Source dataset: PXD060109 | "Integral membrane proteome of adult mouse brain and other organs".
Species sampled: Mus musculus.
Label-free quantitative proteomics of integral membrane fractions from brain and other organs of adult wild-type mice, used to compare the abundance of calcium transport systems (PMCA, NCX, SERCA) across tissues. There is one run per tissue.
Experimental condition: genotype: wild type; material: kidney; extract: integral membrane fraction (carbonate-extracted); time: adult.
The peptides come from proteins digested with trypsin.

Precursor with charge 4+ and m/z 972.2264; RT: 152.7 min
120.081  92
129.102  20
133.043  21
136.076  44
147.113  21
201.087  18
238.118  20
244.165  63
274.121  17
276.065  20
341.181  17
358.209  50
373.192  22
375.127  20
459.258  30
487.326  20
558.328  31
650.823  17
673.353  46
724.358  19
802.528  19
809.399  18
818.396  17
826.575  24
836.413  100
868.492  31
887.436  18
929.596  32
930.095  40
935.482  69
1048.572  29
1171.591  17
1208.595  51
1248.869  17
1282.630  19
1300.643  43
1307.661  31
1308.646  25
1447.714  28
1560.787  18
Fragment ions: y1 147.113, y2 244.165, y3 358.209, y4 459.258, y5 558.328, y6 673.353, y7 836.413, y8 935.482, y9 1048.572, y10 1208.595, y11 1307.661, b7 868.492, b10 1171.591, b11 1300.643, b11++ 650.823, b12 1447.714, b12++ 724.358, b13 1560.787, y1-H2O 129.102, y3-NH3 341.181, y7-H2O 818.396, b11-H2O 1282.630, internal-EA 201.087, internal-IC[Carbamidomethyl] 274.121, internal-C[Carbamidomethyl]D 276.065, internal-VC[Carbamidomethyl]L 373.192, immonium F 120.081, immonium C(cam) 133.043, immonium Y 136.076
Proposed peptides:
  YLLLHDISESEFLTEAETIC[Carbamidomethyl]DVVC[Carbamidomethyl]LVYDVTNPK - 99%
Modifications: carbamidomethylation on C20 and carbamidomethylation on C24
Monoisotopic mass: 3884.8740 Da
Intensity explained: 80%
Backbone bonds with an ion: 16 of 32
Organism: Mus musculus
Observed mass: 3884.876 Da
Order not shown by the fragments: Y1-I7, S8-S10, T14-V22